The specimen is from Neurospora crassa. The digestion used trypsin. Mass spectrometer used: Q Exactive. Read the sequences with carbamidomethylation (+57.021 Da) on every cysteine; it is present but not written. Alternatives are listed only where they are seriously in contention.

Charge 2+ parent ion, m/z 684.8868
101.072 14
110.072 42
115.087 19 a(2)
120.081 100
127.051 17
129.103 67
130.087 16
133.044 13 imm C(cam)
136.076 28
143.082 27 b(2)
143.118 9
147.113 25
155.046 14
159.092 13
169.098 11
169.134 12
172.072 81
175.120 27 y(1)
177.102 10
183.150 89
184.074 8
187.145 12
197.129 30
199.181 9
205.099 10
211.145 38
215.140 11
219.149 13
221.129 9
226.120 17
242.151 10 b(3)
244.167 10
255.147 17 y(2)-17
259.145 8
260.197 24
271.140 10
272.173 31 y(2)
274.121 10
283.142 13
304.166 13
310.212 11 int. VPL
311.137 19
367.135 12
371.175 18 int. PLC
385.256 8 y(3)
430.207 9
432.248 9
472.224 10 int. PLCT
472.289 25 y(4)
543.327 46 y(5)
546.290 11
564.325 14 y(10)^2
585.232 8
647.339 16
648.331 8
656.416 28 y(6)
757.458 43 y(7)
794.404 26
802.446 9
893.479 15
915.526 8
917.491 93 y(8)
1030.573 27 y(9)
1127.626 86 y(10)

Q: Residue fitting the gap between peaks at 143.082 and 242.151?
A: It works out to 99.069, which fits valine (V) (residue mass 99.068).

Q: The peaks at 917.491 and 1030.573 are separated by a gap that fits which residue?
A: The interval measures 113.082 and matches leucine or isoleucine (L/I), residue mass 113.084.

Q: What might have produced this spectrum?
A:
1) AAVPLCTLASIPR [99%]